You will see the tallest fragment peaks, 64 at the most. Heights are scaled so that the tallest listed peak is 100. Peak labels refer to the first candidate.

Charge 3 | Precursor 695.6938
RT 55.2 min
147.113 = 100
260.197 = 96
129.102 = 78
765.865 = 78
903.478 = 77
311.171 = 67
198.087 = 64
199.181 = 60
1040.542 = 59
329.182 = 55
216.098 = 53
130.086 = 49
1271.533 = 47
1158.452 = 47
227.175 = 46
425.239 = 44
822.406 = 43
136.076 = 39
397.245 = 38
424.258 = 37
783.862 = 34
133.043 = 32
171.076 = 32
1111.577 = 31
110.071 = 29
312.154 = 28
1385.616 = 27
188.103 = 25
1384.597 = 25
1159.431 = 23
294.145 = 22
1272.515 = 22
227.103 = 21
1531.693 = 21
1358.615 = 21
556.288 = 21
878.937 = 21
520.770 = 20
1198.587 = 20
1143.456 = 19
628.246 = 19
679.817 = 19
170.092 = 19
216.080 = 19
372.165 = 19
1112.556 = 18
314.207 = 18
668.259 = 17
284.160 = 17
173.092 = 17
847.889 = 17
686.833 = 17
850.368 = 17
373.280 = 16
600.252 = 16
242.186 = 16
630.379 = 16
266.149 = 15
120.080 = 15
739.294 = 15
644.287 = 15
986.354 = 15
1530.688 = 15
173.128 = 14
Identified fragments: Imm-H at 110.07 | y1-H2O at 129.10 | y1-NH3 at 130.09 | Imm-C(cam) at 133.04 | y1 at 147.11 | int(TA) at 173.09 | a2 at 188.10 | b2-H2O at 198.09 | int(IL-CO) at 199.18 | b2 at 216.10 | int(IL) at 227.18 | y2-H2O at 242.19 | y2 at 260.20 | b3-H2O at 311.17 | b3-NH3 at 312.15 | int(SIL) at 314.21 | b3 at 329.18 | y3 at 373.28 | b4-H2O at 424.26 | b4-NH3 at 425.24 | y9^2+ at 520.77 | y10^2+ at 556.29 | y5 at 630.38 | y12^2+ at 679.82 | y14^2+ at 765.87 | b15-H2O^2+ at 783.86 | y15^2+ at 822.41 | b16-H2O^2+ at 847.89 | y16^2+ at 878.94 | y8 at 903.48 | y9 at 1040.54 | y10 at 1111.58 | y11 at 1198.59 | y12 at 1358.62
Best hit: QSILITAC[+57.0215]SAHGSEEQILK
Confidence: 99%
Formula: C88H149N25O31S; Monoisotopic mass: 2084.0572 Da; Precursor error: +1.1 ppm; Matched intensity: 68%; Bonds covered: 13 of 18; Organism: Homo sapiens; Neutral mass: 2084.060 Da

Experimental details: Sample source (organism): Homo sapiens. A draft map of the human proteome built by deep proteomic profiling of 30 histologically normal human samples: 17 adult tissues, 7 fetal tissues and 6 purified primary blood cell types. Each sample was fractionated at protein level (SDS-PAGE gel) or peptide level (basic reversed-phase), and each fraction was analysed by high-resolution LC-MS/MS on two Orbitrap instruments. Recorded for this sample: clinical group: histologically normal; time: adult; material: testis; extract: basic reversed-phase peptide fractionation; method: basic reversed-phase fractionation, LTQ Orbitrap Elite; fraction: 10. The protease here was trypsin. The technique used to fragment the peptides was HCD.